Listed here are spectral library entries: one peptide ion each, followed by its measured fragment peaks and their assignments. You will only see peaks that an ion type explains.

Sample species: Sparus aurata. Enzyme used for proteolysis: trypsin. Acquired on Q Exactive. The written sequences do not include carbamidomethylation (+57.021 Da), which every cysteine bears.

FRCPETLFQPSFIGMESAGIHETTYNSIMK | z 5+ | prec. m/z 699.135
276.134	45	int(FQ)
278.153	46	y2+
314.150	28	int(PSF-H2O)
332.160	28	int(PSF)
396.178	17	b6++
443.715	21	b7-H2O++
452.720	16	b7++
464.207	20	b3+
526.256	21	b8++
590.284	24	b9++
592.312	15	y5+
612.289	38	y10++
690.301	31	b5+
697.340	25	y12++
732.861	24	y13++
773.337	25	b6-H2O+
776.375	54	y14++
791.349	45	b6+
856.421	14	y7+
876.441	22	a7+
904.434	85	b7+
925.923	16	y17-H2O++
934.928	100	y17++
957.470	31	y8+
991.471	19	y18++
1051.499	52	b8+
1086.513	39	y9+
1151.565	16	a9+
1179.560	74	b9+
1223.572	53	y10+
Confidence: 0.99

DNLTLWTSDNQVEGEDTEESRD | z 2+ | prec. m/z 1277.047
187.143	6	int(LT-CO)
197.127	5	int(LT-H2O)
202.081	6	a2+
215.138	6	int(LT)
228.133	9	int(NL)
230.076	60	b2+
272.174	5	int(LW-CO)
290.144	5	y2+
300.168	7	int(LW)
315.164	6	a3+
343.159	30	b3+
377.175	28	y3+
401.217	7	int(TLW)
426.196	89	b4-H2O+
444.206	35	b4+
506.218	20	y4+
539.280	59	b5-H2O+
557.291	16	b5+
635.261	7	y5+
725.362	5	b6-H2O+
726.344	8	b6-NH3+
736.305	41	y6+
743.369	18	b6+
844.418	8	b7+
851.331	39	y7+
980.378	6	y8+
1037.395	82	y9+
1148.427	11	y10-H2O+
1166.437	68	y10+
1265.504	41	y11+
1393.566	13	y12+
1507.608	37	y13+
1605.599	7	y14-NH3+
1622.631	23	y14+
1692.647	6	y15-NH3+
1709.662	59	y15+
1792.704	10	y16-H2O+
1793.692	18	y16-NH3+
1810.712	100	y16+
1978.774	8	y17-H2O+
1979.764	14	y17-NH3+
1996.791	77	y17+
2109.873	18	y18+
2210.911	6	y19+
Confidence: 0.99

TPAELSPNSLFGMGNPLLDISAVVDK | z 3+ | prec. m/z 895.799
201.122	28	int(LS)
211.143	43	int(PL)
212.102	17	int(PN)
229.117	18	int(LD)
258.143	14	int(SAV)
262.138	29	y2+
270.143	16	b3+
298.138	28	int(PAE)
361.206	37	y3+
399.185	22	b4+
411.222	20	int(PAEL)
439.252	31	int(PLLD)
449.217	18	int(LFGM)
512.268	23	b5+
581.289	19	b6-H2O+
585.341	28	y11++
599.300	28	b6+
618.343	35	y6+
731.424	28	y7+
846.453	48	y8+
879.417	30	b9-H2O+
897.425	28	b9+
959.537	64	y9+
992.507	23	b10-H2O+
1072.627	17	y10+
1169.674	100	y11+
1214.595	18	b12+
1340.740	25	y13+
1516.701	12	b15+
Confidence: 0.99